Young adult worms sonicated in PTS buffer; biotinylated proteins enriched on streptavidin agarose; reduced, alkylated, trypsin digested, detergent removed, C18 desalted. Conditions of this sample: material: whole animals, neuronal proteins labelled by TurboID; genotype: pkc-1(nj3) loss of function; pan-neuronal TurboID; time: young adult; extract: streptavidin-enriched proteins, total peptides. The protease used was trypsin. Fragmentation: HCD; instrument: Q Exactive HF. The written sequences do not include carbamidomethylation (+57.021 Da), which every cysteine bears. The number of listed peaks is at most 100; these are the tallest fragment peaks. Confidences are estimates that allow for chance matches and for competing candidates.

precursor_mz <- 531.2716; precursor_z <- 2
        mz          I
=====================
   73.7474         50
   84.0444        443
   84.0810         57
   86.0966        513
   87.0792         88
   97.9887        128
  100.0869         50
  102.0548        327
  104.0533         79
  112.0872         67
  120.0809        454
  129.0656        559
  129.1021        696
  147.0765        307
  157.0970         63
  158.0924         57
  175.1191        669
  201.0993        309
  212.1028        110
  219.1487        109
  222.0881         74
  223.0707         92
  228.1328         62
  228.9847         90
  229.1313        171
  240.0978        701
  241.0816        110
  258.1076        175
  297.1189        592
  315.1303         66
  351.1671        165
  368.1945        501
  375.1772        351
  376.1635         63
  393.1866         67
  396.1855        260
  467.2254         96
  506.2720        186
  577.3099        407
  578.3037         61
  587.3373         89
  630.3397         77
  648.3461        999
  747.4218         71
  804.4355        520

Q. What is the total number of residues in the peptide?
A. 9 amino acid residues.

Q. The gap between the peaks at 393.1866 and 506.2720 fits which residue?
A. Observed difference: 113.0854. Matching residue: leucine or isoleucine (L/I). Residue mass: 113.0841.

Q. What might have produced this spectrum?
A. {"EQGVAALW(diox)R": 0.90}

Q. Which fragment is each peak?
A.
84.0444	immonium E-H2O
86.0966	immonium L/I
102.0548	a1+
112.0872	immonium R-NH3
129.1021	internal GV-CO
157.0970	internal GV
158.0924	y1-NH3+
175.1191	y1+
228.1328	internal GVA
240.0978	b2-H2O+
241.0816	b2-NH3+
258.1076	b2+
297.1189	b3-H2O+
315.1303	b3+
375.1772	y2-H2O+
376.1635	y2-NH3+
393.1866	y2+
396.1855	b4-H2O+
467.2254	b5-H2O+
506.2720	y3+
577.3099	y4+
648.3461	y5+
747.4218	y6+
804.4355	y7+